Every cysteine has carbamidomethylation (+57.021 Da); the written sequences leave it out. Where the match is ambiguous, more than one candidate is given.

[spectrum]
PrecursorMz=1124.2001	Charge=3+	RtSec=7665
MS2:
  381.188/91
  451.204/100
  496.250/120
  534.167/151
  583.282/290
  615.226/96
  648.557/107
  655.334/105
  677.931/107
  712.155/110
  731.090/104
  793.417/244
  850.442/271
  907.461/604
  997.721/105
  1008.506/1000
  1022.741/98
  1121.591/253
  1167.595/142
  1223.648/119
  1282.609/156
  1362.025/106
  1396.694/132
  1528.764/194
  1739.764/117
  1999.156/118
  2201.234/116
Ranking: {"GILNNGHSFQVDFVDDTDSSTLTGGPISGTYR": "90%"}
PTMs: none
Error: +1.0 ppm
Protein: Carbonic anhydrase (cahz, A0A671VMP8)
Protein positions: 58-89
Observed mass: 3369.578 Da
Annotation: y4 = 496.25 | y5 = 583.28 | y13++ = 655.33 | y7 = 793.42 | y8 = 850.44 | y9 = 907.46 | y10 = 1008.51 | y11 = 1121.59 | b11 = 1167.60 | b12 = 1282.61 | y14 = 1396.69 | b14 = 1528.76

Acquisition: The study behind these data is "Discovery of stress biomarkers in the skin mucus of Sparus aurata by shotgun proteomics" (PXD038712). The sample was obtained from Sparus aurata. Experimental condition: material: skin mucus; treatment: hypoxia. Proteolytic enzyme: trypsin. These spectra were measured on Q Exactive.